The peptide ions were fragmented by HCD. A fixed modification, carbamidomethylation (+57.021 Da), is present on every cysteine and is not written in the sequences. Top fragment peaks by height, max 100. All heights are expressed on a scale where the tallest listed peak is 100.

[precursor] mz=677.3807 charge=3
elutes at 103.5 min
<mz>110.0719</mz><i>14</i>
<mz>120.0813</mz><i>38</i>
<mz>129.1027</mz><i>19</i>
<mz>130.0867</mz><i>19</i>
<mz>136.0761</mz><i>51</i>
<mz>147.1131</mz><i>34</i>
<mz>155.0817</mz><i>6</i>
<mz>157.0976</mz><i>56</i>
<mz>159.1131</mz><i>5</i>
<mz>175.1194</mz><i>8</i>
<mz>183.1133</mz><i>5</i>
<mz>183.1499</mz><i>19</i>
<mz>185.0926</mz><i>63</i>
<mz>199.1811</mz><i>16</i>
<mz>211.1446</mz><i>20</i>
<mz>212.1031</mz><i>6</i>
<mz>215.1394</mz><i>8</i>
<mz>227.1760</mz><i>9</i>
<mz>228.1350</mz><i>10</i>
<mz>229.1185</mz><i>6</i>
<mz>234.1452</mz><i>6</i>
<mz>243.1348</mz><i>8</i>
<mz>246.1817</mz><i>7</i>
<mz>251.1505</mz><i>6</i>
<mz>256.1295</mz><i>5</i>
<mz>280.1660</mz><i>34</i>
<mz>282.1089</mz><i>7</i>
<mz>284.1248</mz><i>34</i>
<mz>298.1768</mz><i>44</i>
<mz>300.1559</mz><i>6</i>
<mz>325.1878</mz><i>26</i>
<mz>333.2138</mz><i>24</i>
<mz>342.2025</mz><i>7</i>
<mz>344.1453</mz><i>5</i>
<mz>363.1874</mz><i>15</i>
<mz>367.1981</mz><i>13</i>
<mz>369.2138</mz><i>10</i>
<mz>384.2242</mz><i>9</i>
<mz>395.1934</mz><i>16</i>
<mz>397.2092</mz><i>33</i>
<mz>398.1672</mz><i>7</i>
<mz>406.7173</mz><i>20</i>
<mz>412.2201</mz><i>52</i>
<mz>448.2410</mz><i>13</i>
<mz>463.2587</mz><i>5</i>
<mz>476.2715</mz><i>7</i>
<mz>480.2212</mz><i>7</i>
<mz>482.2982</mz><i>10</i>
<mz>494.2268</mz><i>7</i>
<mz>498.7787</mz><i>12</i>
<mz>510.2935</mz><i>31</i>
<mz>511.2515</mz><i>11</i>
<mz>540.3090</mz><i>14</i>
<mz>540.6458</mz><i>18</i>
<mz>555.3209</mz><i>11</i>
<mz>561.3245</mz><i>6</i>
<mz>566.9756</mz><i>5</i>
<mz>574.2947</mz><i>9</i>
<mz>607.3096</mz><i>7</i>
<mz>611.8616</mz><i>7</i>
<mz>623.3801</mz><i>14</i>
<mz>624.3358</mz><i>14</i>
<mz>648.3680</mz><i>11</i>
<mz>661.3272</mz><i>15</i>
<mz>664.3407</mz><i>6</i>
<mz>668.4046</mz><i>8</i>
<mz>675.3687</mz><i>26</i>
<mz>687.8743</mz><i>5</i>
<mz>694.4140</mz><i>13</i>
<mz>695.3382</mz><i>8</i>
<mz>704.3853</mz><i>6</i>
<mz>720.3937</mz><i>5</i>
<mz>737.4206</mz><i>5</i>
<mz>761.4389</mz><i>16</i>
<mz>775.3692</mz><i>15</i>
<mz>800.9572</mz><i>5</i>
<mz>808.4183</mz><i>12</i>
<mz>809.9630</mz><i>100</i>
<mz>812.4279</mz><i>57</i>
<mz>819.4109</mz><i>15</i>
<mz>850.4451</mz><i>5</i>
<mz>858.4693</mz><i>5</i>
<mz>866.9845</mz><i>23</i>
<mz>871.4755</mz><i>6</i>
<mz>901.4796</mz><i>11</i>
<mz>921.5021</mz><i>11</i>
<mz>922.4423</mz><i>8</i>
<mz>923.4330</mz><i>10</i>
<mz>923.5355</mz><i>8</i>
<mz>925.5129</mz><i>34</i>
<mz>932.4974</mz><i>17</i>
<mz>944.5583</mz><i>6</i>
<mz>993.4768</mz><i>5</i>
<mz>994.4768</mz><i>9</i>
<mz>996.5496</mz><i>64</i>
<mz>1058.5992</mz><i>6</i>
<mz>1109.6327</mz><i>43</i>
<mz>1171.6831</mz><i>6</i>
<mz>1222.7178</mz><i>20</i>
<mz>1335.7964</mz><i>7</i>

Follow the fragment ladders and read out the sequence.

With a charge of 3+, the precursor at m/z 677.3807 amounts to 2029.120 Da as a neutral molecule.

From the C-terminus, the y series, with water plus one proton (19.018) as its origin:
y1 147.1131: +128.0953 = K
y2 246.1817: +99.0686 = V
y3 333.2138: +87.0321 = S
y4 448.2410: +115.0272 = D
y5 561.3245: +113.0835 = L/I
y6 675.3687: +114.0442 = N
y7 812.4279: +137.0592 = H
y8 925.5129: +113.0850 = L/I
y9 996.5496: +71.0367 = A
y10 1109.6327: +113.0831 = L/I
y11 1222.7178: +113.0851 = L/I
y12 1335.7964: +113.0786 = L/I
From: last y ion; to: whole peptide (MH+); difference: 694.33 = a stretch of undetermined residues

b ladder, read from the N-terminal end, beginning with a proton (1.007):
b2 185.0926: +184.0853 = possibly P + S
b3 298.1768: +113.0842 = L/I
b4 412.2201: +114.0433 = N
b ion 695.3382: +283.1181 = possibly P + W
b ion 808.4183: +113.0801 = L/I
b ion 921.5021: +113.0838 = L/I

Combined: [184.0853 Da]LN[283.1181 Da]LLLALHNLDSVK. These steps give only the mass of each gap. L stands for leucine or isoleucine, which have the same mass.

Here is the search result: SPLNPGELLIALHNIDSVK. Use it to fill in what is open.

184.0853 Da is SP, whose residues add up to 184.085.
283.1181 Da is PGE, whose residues add up to 283.117.
Calculated mass 2029.121 Da; observed 2029.120 Da.

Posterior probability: 99%
Matched peaks: 110.0719 Imm-H, 129.1027 y1-H2O, 130.0867 y1-NH3, 147.1131 y1, 155.0817 int(PG), 157.0976 a2, 183.1499 int(PL-CO), 185.0926 b2, 199.1811 int(LL-CO), 211.1446 int(PL), 212.1031 int(NP), 215.1394 int(EL-CO), 227.1760 int(LL), 228.1350 int(LN), 229.1185 int(ID), 243.1348 int(EL), 246.1817 y2, 251.1505 int(LH), 280.1660 b3-H2O, 284.1248 int(PGE), 298.1768 b3, 300.1559 int(GEL), 325.1878 int(PLN), 333.2138 y3, 384.2242 a4, 395.1934 b4-NH3, 397.2092 int(PGEL), 398.1672 int(NPGE), 406.7173 y7^2+, 412.2201 b4, 448.2410 y4, 463.2587 y8^2+, 480.2212 int(HNID), 498.7787 y9^2+, 510.2935 int(PGELL), 555.3209 y10^2+, 561.3245 y5, 611.8616 y11^2+, 623.3801 int(PGELLI), 648.3680 y18^3+, 668.4046 y12^2+, 675.3687 y6, 695.3382 b7, 761.4389 y14^2+, 800.9572 y15-H2O^2+, 808.4183 b8, 809.9630 y15^2+, 812.4279 y7, 858.4693 y16-NH3^2+, 866.9845 y16^2+, 921.5021 b9, 923.5355 y17^2+, 925.5129 y8, 996.5496 y9, 1109.6327 y10, 1222.7178 y11, 1335.7964 y12